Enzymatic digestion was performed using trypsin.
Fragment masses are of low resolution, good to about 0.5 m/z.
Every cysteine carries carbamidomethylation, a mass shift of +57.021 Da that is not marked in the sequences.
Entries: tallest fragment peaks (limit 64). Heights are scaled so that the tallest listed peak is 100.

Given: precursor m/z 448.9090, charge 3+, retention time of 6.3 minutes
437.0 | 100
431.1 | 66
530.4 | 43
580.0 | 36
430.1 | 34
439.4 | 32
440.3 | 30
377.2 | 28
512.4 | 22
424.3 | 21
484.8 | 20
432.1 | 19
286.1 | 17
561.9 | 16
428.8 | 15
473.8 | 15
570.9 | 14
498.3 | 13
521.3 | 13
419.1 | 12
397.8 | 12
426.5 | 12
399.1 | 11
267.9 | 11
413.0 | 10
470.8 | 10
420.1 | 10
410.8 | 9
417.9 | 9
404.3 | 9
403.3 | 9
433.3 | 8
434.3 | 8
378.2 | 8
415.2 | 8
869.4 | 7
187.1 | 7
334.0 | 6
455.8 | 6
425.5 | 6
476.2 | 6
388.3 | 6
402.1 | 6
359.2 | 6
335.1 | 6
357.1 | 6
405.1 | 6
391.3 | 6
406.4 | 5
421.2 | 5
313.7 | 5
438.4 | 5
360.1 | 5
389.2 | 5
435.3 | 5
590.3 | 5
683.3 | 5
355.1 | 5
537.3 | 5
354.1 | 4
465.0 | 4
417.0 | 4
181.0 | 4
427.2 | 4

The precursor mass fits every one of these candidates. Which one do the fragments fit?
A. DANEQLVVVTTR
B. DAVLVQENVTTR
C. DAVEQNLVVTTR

Option B: DAVLVQENVTTR. Matching the b and y ions to the spectrum gives 6 for A, 13 for B and 9 for C.

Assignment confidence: 0.99
Peak identities: 187.1 -> b2+, 286.1 -> b3+, 313.7 -> b6++, 359.2 -> y3-H2O+, 377.2 -> y3+, 399.1 -> b4+, 424.3 -> y7++, 426.5 -> b8-H2O++, 473.8 -> y8++, 476.2 -> y4+, 484.8 -> b9++, 498.3 -> b5+, 521.3 -> y9-H2O++, 530.4 -> y9++, 570.9 -> y10-H2O++, 580.0 -> y10++, 590.3 -> y5+, 869.4 -> b8+